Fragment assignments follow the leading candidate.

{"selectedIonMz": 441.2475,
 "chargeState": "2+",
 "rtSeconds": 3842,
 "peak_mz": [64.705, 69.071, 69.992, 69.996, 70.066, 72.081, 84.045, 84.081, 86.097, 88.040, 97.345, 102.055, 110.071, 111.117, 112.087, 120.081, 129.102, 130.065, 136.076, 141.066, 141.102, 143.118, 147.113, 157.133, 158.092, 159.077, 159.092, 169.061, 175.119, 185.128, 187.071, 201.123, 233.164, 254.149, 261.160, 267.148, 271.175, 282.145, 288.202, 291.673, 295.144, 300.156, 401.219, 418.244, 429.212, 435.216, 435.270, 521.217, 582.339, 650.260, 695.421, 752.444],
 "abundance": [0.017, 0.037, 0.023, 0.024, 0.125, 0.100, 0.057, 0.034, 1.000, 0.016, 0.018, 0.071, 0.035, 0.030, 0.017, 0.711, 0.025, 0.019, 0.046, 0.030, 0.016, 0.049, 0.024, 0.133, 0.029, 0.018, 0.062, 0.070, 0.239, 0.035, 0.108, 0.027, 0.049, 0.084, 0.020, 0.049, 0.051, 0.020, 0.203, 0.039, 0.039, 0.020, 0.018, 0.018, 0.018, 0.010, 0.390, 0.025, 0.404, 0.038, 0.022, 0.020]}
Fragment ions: 175.119 [y(1) +R] | 288.202 [y(2) +L] | 435.270 [y(3) +F] | 582.339 [y(4) +F] | 291.673 [y(4)++] | 695.421 [y(5) +I] | 752.444 [y(6) +G] | 187.071 [b(2) +EG] | 300.156 [b(3) +I] | 158.092 [y(1)-NH3] | 271.175 [y(2)-NH3] | 418.244 [y(3)-NH3] | 169.061 [b(2)-H2O] | 282.145 [b(3)-H2O] | 429.212 [b(4)-H2O] | 102.055 [a(1)] | 159.077 [a(2)] | 233.164 [internal IF-CO] | 261.160 [internal IF] | 267.148 [internal FF-CO] | 295.144 [internal FF] | 84.045 [immonium E-H2O] | 86.097 [immonium L/I] | 112.087 [immonium R-NH3] | 120.081 [immonium F]
Peptide: EGIFFLR
Match probability: 99%
Not ruled out: none in contention
Mods: none
Formula: C43H64N10O10
Theoretical neutral mass: 880.4807 Da
Backbone bonds with an ion: 6 of 6
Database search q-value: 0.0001
Residues the ladder does not order: none

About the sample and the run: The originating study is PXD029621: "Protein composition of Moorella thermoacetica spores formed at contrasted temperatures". This one is from Moorella thermoacetica ATCC 39073. Conditions of this sample: strain: ATCC 39073; material: spores; treatment: sporulation at 55 °C; medium: meat liver agar; extract: total spore protein extract. The peptides come from proteins digested with trypsin. Data were collected with HCD fragmentation on Exactive Plus.